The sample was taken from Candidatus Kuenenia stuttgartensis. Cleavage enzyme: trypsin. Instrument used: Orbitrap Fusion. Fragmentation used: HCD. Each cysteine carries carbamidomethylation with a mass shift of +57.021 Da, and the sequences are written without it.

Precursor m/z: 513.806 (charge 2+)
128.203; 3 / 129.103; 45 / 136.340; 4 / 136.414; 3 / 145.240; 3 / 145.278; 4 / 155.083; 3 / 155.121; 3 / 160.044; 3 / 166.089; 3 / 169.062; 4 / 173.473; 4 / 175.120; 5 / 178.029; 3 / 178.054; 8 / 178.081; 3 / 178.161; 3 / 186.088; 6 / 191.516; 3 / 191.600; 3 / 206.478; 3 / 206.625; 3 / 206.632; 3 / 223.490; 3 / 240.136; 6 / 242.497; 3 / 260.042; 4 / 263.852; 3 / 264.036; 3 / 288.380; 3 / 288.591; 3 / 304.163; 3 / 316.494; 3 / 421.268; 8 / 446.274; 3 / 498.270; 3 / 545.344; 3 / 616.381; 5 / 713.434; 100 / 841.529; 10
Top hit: GQKPAVTVAR
Certainty: 99%
Mods: none | Formula: C44H79N15O13 | Cleavages seen: 6 of 9 | Neutral mass: 1025.597 Da | Order taken from the database: G1-Q2, T7-A9
What each peak is: 713.434 y7 | 841.529 y8 | 421.268 y8^2 | 186.088 b2 | 616.381 y6 | 175.120 y1 | 169.062 b2-17 | 545.344 y5 | 446.274 y4